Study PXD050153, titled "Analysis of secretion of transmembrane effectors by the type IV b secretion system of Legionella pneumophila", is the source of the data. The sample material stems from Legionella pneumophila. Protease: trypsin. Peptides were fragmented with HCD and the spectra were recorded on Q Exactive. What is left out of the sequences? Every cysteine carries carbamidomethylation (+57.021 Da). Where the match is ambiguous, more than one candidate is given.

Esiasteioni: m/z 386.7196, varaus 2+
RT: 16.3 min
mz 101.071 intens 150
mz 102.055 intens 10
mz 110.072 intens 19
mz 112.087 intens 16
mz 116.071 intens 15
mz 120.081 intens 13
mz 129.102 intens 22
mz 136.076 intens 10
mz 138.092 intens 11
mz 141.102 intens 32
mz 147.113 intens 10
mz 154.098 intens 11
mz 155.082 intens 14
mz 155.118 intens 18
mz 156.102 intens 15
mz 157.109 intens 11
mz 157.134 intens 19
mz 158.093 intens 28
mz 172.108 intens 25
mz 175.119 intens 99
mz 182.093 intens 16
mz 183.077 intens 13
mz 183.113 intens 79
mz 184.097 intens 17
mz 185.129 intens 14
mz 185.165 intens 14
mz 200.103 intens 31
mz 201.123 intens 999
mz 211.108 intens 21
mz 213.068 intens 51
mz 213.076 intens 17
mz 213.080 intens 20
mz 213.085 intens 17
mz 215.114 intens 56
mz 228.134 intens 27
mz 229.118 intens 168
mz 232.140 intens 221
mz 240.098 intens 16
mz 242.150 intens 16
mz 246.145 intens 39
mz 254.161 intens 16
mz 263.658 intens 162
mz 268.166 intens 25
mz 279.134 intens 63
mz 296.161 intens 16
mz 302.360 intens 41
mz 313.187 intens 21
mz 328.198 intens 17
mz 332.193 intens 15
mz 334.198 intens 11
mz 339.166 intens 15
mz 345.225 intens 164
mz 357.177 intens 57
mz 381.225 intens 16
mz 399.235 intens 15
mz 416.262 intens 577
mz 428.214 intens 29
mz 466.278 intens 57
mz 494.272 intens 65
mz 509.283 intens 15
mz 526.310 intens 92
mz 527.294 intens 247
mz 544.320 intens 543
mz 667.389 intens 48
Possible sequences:
#1 DLQAIGR (very strong)
Modifications: none
Calculated mass: 771.4239 Da
Matched intensity: 75%
Observed mass: 771.425 Da
Order not fixed by the main ion series: D1-L2
Ion assignments:
mz 101.071 intens 150 = Imm-Q
mz 102.055 intens 10 = n/a
mz 110.072 intens 19 = n/a
mz 112.087 intens 16 = Imm-R-NH3
mz 116.071 intens 15 = n/a
mz 120.081 intens 13 = n/a
mz 129.102 intens 22 = n/a
mz 136.076 intens 10 = n/a
mz 138.092 intens 11 = n/a
mz 141.102 intens 32 = n/a
mz 147.113 intens 10 = n/a
mz 154.098 intens 11 = n/a
mz 155.082 intens 14 = n/a
mz 155.118 intens 18 = n/a
mz 156.102 intens 15 = n/a
mz 157.109 intens 11 = y1-H2O
mz 157.134 intens 19 = int. AI-CO
mz 158.093 intens 28 = y1-NH3
mz 172.108 intens 25 = int. QA-CO
mz 175.119 intens 99 = y1
mz 182.093 intens 16 = n/a
mz 183.077 intens 13 = n/a
mz 183.113 intens 79 = n/a
mz 184.097 intens 17 = n/a
mz 185.129 intens 14 = int. AI
mz 185.165 intens 14 = n/a
mz 200.103 intens 31 = int. QA
mz 201.123 intens 999 = a2
mz 211.108 intens 21 = b2-H2O
mz 213.068 intens 51 = n/a
mz 213.076 intens 17 = n/a
mz 213.080 intens 20 = n/a
mz 213.085 intens 17 = n/a
mz 215.114 intens 56 = y2-NH3
mz 228.134 intens 27 = n/a
mz 229.118 intens 168 = b2
mz 232.140 intens 221 = y2
mz 240.098 intens 16 = n/a
mz 242.150 intens 16 = int. LQ
mz 246.145 intens 39 = n/a
mz 254.161 intens 16 = n/a
mz 263.658 intens 162 = n/a
mz 268.166 intens 25 = n/a
mz 279.134 intens 63 = n/a
mz 296.161 intens 16 = n/a
mz 302.360 intens 41 = n/a
mz 313.187 intens 21 = int. LQA
mz 328.198 intens 17 = y3-NH3
mz 332.193 intens 15 = n/a
mz 334.198 intens 11 = n/a
mz 339.166 intens 15 = b3-H2O
mz 345.225 intens 164 = y3
mz 357.177 intens 57 = b3
mz 381.225 intens 16 = n/a
mz 399.235 intens 15 = y4-NH3
mz 416.262 intens 577 = y4
mz 428.214 intens 29 = b4
mz 466.278 intens 57 = n/a
mz 494.272 intens 65 = n/a
mz 509.283 intens 15 = n/a
mz 526.310 intens 92 = n/a
mz 527.294 intens 247 = y5-NH3
mz 544.320 intens 543 = y5
mz 667.389 intens 48 = n/a